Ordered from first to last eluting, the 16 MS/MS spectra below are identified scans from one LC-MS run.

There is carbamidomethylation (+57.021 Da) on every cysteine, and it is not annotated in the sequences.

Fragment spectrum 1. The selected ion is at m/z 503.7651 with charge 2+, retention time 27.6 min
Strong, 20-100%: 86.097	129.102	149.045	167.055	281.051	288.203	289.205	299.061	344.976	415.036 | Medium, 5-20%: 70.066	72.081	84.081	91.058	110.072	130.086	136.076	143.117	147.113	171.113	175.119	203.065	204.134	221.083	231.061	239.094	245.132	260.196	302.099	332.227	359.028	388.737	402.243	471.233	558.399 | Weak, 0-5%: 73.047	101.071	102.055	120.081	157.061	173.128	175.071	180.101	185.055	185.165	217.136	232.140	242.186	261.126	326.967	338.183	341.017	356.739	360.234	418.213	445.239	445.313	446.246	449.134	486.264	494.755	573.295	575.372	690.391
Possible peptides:
1. DDAM[Oxidation]LLKGK, 0.99
Modifications: oxidation on M4
Protein match: 60 kDa heat shock protein, mitochondrial (Hspd1, P63038)
Taxon: Mus musculus
Assignments:
- y1, 147.11
- y2, 204.13
- y3, 332.23
- y4, 445.31
- y5, 558.40
- y7++, 388.74
- y8++, 446.25
- b2, 231.06
- b3, 302.10
- b4, 449.13
- y1-H2O, 129.10
- y1-NH3, 130.09
- y7-CH4SO++, 356.74
- a2, 203.07
- prec-H2O++, 494.76
- imm K-NH3, 84.08
- imm L/I, 86.10

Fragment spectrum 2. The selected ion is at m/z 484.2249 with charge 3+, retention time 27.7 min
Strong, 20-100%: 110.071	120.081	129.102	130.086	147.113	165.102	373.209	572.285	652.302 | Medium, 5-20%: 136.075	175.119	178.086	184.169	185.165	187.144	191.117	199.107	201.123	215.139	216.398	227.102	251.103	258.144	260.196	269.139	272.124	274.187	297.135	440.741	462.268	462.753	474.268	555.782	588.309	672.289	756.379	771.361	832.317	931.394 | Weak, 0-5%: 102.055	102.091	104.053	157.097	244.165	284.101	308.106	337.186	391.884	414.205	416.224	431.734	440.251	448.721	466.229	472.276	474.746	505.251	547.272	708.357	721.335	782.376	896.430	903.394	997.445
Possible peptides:
1. FCSDRPSEVPEK, 0.90
Modifications: only the fixed ones
Protein match: Acyl-coenzyme A diphosphatase NUDT19 (Nudt19, P11930)
Taxon: Mus musculus
Assignments:
- y1, 147.11
- y3, 373.21
- y4, 472.28
- y10++, 572.29
- y11++, 652.30
- b2, 308.11
- y1-H2O, 129.10
- y1-NH3, 130.09
- y2-H2O, 258.14
- imm E, 102.06
- imm F, 120.08

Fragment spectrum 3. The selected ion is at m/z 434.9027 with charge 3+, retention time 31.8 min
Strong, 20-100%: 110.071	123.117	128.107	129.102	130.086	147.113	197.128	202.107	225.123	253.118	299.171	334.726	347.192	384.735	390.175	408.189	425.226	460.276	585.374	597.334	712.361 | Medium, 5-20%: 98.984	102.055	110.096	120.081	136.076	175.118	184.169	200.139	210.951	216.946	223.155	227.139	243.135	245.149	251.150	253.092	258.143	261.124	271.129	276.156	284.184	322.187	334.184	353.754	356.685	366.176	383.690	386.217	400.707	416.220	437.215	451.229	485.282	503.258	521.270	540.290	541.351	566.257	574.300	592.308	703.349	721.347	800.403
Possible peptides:
1. KNIFPYHEVR, 0.90
Modifications: none
Protein match: Glycogen debranching enzyme (Agl, F8VPN4)
Taxon: Mus musculus
Assignments:
- y1, 175.12
- y4, 540.29
- y5, 703.35
- y6, 800.40
- y6++, 400.71
- b4-H2O, 485.28
- imm E, 102.06
- imm H, 110.07
- imm F, 120.08
- imm Y, 136.08

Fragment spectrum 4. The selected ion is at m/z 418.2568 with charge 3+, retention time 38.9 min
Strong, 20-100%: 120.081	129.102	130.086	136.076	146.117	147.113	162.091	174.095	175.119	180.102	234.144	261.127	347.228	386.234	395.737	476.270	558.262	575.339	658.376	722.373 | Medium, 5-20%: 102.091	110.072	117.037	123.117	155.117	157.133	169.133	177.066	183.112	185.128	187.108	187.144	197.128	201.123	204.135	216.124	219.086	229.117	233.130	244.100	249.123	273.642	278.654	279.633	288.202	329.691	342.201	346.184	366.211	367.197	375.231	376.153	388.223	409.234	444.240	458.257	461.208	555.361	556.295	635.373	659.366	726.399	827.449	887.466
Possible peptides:
1. KAILTAVHMIR, 0.90
Modifications: none
Protein match: AP-1 complex subunit gamma-like 2 (Ap1g2, O88512)
Taxon: Mus musculus
Assignments:
- y1, 175.12
- y2, 288.20
- y4, 556.30
- y4++, 278.65
- y6, 726.40
- y7, 827.45
- b2-NH3, 183.11
- imm H, 110.07

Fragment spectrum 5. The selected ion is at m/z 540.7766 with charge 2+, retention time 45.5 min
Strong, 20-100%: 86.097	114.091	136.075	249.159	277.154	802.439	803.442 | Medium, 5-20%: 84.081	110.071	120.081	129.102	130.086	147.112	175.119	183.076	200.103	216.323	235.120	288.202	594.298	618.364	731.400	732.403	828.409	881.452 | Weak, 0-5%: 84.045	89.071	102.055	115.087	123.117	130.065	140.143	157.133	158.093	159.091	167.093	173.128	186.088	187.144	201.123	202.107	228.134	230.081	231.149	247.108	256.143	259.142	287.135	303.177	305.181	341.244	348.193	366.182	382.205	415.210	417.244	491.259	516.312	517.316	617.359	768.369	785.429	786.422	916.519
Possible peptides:
1. AQLNYWSAK, 0.99
Modifications: none
Protein match: [F-actin]-monooxygenase MICAL1 (Mical1, Q8VDP3)
Taxon: Mus musculus
Assignments:
- y1, 147.11
- y3, 305.18
- y4, 491.26
- y6, 768.37
- y7, 881.45
- b2, 200.10
- y1-H2O, 129.10
- y1-NH3, 130.09
- y2-NH3, 201.12
- b2-NH3, 183.08
- imm Q-NH3, 84.05
- imm K-NH3, 84.08
- imm L/I, 86.10
- imm Y, 136.08
- imm W, 159.09

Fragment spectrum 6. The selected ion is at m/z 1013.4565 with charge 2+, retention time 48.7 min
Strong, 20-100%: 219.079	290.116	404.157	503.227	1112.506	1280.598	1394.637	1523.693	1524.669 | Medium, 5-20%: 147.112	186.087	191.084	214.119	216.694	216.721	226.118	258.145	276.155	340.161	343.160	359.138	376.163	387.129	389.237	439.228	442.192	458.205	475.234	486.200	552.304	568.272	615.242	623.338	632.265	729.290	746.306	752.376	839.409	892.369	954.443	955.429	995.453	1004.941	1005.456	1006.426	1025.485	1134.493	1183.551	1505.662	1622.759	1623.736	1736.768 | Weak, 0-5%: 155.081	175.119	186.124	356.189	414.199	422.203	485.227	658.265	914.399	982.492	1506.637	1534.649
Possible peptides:
1. M[Oxidation]AANVENPASADSEAYIEK, 0.99
Modifications: oxidation on M1
Protein match: Kinesin family member 13B (Kif13b, A0A286YCV9)
Taxon: Mus musculus
Assignments:
- y1, 147.11
- y2, 276.16
- y3, 389.24
- y4, 552.30
- y5, 623.34
- y6, 752.38
- y7, 839.41
- y8, 954.44
- y9, 1025.49
- y10, 1112.51
- y11, 1183.55
- y12, 1280.60
- y13, 1394.64
- y14, 1523.69
- y15, 1622.76
- y16, 1736.77
- b2, 219.08
- b3, 290.12
- b4, 404.16
- b5, 503.23
- b6, 632.27
- b7, 746.31
- b9, 914.40
- y2-H2O, 258.15
- y14-H2O, 1505.66
- y14-NH3, 1506.64
- b2-CH4SO, 155.08
- b3-CH4SO, 226.12
- b4-CH4SO, 340.16
- b4-NH3, 387.13
- b5-CH4SO, 439.23
- b5-NH3, 486.20
- b6-CH4SO, 568.27
- b6-NH3, 615.24
- b7-NH3, 729.29
- a2, 191.08
- a4, 376.16
- a5, 475.23
- prec-NH3++, 1004.94
- int AN, 186.09
- int NV-CO, 186.12
- int NV, 214.12
- int NVE, 343.16
- int AANV, 356.19
- int ANVE, 414.20
- int PASAD, 442.19

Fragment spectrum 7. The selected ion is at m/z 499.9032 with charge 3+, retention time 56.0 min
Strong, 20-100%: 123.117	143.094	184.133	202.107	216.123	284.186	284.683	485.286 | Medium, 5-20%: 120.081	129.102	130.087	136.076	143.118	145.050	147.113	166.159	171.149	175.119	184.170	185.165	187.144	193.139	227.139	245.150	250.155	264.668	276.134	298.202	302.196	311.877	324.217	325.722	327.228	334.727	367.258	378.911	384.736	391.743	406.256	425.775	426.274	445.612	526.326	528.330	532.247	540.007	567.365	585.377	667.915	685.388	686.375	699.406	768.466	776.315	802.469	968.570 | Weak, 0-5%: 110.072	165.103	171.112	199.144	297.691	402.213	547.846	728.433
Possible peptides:
1. AVFQYIDENQDR, 0.90
Modifications: none
Protein match: Cytosolic non-specific dipeptidase (Cndp2, Q9D1A2)
Taxon: Mus musculus
Assignments:
- y1, 175.12
- y4, 532.25
- y6, 776.32
- b2, 171.11
- a2, 143.12
- imm F, 120.08
- imm Y, 136.08

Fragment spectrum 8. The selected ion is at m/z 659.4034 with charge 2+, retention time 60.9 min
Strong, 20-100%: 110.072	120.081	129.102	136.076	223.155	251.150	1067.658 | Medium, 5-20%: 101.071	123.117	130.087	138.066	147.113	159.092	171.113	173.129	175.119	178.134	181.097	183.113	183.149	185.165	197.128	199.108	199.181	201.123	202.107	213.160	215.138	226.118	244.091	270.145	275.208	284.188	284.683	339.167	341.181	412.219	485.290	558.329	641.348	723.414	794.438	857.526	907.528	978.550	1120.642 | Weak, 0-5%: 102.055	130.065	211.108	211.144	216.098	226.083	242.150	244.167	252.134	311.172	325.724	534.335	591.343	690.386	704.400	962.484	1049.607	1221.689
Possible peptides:
1. HIPIQVILATGR, 0.90
Modifications: none
Protein match: Unconventional myosin-VIIb (Myo7b, Q99MZ6)
Taxon: Mus musculus
Assignments:
- y1, 175.12
- y8, 857.53
- y10, 1067.66
- y10++, 534.34
- b2, 251.15
- a2, 223.16
- imm Q, 101.07
- imm H, 110.07

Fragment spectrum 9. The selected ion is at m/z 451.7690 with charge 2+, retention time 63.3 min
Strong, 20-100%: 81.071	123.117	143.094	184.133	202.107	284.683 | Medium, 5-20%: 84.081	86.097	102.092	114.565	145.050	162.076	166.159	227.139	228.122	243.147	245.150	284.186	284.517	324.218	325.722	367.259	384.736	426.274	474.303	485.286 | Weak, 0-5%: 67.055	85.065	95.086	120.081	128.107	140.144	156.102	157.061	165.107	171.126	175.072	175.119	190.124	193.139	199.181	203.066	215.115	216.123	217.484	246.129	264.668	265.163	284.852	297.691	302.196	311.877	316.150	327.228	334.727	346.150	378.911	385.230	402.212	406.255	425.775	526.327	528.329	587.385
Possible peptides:
1. SDLISVLR, 0.90
Modifications: none
Assignments:
- y1, 175.12
- y4, 474.30
- y5, 587.39
- b2, 203.07
- b3, 316.15
- a2, 175.07
- imm L/I, 86.10

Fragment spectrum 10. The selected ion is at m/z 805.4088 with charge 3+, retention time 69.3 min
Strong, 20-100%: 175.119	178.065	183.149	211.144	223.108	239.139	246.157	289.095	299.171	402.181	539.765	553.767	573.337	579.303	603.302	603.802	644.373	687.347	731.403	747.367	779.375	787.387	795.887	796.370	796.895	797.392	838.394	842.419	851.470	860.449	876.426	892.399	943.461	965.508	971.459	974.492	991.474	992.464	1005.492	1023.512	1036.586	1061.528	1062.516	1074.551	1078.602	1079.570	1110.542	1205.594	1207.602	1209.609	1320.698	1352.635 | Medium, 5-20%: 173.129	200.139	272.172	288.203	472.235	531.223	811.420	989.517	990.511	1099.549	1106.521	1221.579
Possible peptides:
1. DTPLEHHLYVVSYESAGEIVR, 0.90
Modifications: none
Protein match: Dipeptidyl peptidase 9 (Dpp9, Q8BVG4)
Taxon: Mus musculus
Assignments:
- y1, 175.12
- y5, 573.34
- y6, 644.37
- y7, 731.40
- y8, 860.45
- y9, 1023.51
- y10, 1110.54
- y11, 1209.61
- b8, 943.46
- b8++, 472.24
- b9, 1106.52
- b9++, 553.77
- b10, 1205.59
- b10++, 603.30
- y9-H2O, 1005.49
- b12-H2O++, 687.35
- prec++, 1207.60
- b10++ isotope, 603.80

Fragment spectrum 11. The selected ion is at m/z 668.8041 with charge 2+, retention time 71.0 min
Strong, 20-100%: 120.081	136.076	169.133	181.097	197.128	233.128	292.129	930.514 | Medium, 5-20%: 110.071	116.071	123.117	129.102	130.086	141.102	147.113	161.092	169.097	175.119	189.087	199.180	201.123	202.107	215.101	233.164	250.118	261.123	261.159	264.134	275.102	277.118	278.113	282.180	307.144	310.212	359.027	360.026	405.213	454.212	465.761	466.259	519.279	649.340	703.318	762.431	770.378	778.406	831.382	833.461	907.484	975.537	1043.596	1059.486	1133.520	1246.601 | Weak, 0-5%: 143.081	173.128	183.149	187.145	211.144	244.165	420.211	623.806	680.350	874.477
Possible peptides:
1. NYDIQYFSMR, 0.90
Modifications: none
Protein match: Arginase-2, mitochondrial (Arg2, O08691)
Taxon: Mus musculus
Assignments:
- y1, 175.12
- y5, 703.32
- y6, 831.38
- y8, 1059.49
- b2, 278.11
- a2, 250.12
- imm F, 120.08
- imm Y, 136.08
Probably mixed in: TSPYPVILSFENHVDSAK (3+), giving y1 147.11, b2 189.09, y4 420.21, y5 519.28, y7 770.38, y10 1133.52, y11 1246.60

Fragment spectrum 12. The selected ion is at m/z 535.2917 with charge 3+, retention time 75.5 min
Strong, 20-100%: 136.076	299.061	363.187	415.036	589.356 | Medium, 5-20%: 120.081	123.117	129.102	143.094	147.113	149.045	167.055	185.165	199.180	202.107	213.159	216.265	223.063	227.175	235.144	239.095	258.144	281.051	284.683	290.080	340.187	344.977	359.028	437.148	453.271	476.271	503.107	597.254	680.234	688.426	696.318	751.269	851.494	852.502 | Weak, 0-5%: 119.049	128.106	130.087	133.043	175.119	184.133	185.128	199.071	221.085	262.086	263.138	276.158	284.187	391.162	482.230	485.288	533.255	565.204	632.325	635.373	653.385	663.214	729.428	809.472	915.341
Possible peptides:
1. IPELLSVGVVDSM[Oxidation]TK, 0.90
Modifications: oxidation on M13
Protein match: Leukocyte elastase inhibitor A (Serpinb1a, Q9D154)
Taxon: Mus musculus
Assignments:
- y1, 147.11
- y4, 482.23
- y5, 597.25
- y6, 696.32
- b3, 340.19
- b4, 453.27
- b6, 653.39
- b8, 809.47
- y1-H2O, 129.10
- y1-NH3, 130.09
- y5-CH4SO, 533.26
- y6-CH4SO, 632.33
- b6-H2O, 635.37
Probably mixed in: CEFQDAYVLLSEK (3+), giving b2 290.08, y3 363.19, b3 437.15, y4 476.27, b4 565.20, y5 589.36, b5 680.23, y6 688.43, b6 751.27

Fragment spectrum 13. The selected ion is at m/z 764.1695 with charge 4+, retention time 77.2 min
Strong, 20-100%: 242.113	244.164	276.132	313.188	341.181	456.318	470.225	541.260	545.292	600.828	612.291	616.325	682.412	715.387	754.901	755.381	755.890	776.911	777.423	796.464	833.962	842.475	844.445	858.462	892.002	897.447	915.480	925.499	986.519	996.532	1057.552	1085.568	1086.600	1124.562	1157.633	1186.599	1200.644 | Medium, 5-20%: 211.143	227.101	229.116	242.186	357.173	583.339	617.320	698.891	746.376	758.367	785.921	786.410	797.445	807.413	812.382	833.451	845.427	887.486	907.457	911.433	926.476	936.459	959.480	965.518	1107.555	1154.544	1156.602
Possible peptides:
1. IKKPLDFETQPVSSIVFQAENPEPLVK, 0.90
Modifications: none
Protein match: Cadherin-17 (Cdh17, Q9R100)
Taxon: Mus musculus
Assignments:
- y4, 456.32
- y6, 682.41
- y7, 796.46
- y8, 925.50
- y9, 996.53
- b2, 242.19
- b10, 1200.64
- b10++, 600.83
- b12++, 698.89
- b14++, 785.92
- b15++, 842.48
- b16++, 892.00
- y10-NH3, 1107.56
- b14-H2O++, 776.91
- b14-NH3++, 777.42
- b15-H2O++, 833.45
- b15-NH3++, 833.96

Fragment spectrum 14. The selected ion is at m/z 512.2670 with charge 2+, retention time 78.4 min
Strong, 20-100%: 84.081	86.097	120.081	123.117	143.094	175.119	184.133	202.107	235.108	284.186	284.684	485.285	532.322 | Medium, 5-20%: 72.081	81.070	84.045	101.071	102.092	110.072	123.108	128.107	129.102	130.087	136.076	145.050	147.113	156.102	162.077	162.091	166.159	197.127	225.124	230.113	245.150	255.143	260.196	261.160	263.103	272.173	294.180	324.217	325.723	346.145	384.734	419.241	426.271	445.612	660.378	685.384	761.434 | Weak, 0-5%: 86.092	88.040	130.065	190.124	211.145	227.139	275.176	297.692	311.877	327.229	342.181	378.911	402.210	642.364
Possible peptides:
1. DFTQLFPR, 0.99
Modifications: none
Protein match: Mitogen-activated protein kinase 13 (Mapk13, Q9Z1B7)
Taxon: Mus musculus
Assignments:
- y1, 175.12
- y2, 272.17
- y3, 419.24
- y4, 532.32
- y5, 660.38
- y6, 761.43
- b2, 263.10
- y2-NH3, 255.14
- y3-NH3, 402.21
- b3-H2O, 346.15
- a1, 88.04
- a2, 235.11
- imm Q-NH3, 84.05
- imm L/I, 86.10
- imm Q, 101.07
- imm F, 120.08

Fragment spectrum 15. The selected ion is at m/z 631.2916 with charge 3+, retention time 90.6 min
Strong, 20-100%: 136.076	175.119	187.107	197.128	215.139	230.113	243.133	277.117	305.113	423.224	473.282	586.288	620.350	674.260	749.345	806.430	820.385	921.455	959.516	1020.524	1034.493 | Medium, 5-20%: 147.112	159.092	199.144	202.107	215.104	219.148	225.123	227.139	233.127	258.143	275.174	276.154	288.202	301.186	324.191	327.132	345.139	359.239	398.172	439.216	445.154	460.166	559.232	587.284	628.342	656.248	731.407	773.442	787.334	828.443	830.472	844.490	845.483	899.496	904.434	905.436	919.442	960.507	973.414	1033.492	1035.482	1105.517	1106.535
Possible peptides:
1. TQDDVDIADVAYYFEK, 0.99
Modifications: none
Assignments:
- y1, 147.11
- y2, 276.15
- y3, 423.22
- y4, 586.29
- y5, 749.35
- y6, 820.39
- y7, 919.44
- y8, 1034.49
- y9, 1105.52
- b2, 230.11
- b3, 345.14
- b4, 460.17
- b5, 559.23
- b6, 674.26
- b7, 787.33
- b9, 973.41
- y2-H2O, 258.14
- b3-H2O, 327.13
- b6-H2O, 656.25
- int AYY, 398.17
- int DDVD, 445.15
- imm Y, 136.08
Probably mixed in: EIVDWFNALR (2+), giving y1 175.12, b2 243.13, y2 288.20, y3 359.24, y4 473.28, y5 620.35, y6 806.43, y7 921.46, y8 1020.52

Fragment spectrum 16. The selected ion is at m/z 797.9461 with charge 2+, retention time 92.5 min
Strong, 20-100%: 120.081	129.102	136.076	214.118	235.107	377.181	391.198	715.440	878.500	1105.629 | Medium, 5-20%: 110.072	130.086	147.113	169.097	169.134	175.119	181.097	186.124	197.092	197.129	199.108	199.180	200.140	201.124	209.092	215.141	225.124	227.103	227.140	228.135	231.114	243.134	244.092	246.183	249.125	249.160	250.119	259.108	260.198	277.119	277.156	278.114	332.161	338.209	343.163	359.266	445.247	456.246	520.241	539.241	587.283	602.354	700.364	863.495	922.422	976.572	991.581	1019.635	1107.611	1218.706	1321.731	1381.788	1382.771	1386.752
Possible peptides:
1. VNYLNLYINEVLK, 0.99
Modifications: none
Protein match: Lactase/phlorizin hydrolase (Lct, F8VPT3)
Taxon: Mus musculus
Assignments:
- y1, 147.11
- y2, 260.20
- y3, 359.27
- y5, 602.35
- y6, 715.44
- y7, 878.50
- y8, 991.58
- y9, 1105.63
- y10, 1218.71
- y11, 1381.79
- b2, 214.12
- b3, 377.18
- y1-H2O, 129.10
- y1-NH3, 130.09
- b2-NH3, 197.09
- b5-NH3, 587.28
- b6-NH3, 700.36
- a2, 186.12
- int LN-CO, 200.14
- int LN, 228.14
- int NE, 244.09
- int YL-CO, 249.16
- int NY-CO, 250.12
- int YL, 277.16
- int NY, 278.11
- int NEV, 343.16
- int NYL, 391.20
- int INEV, 456.25
- int YINE, 520.24
- imm Y, 136.08

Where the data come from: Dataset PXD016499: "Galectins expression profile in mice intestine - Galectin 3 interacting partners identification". This one is from Mus musculus. The sample: strain: C57BL/6; material: jejunum enterocytes. The peptides come from proteins digested with trypsin. Method used for fragmentation: HCD.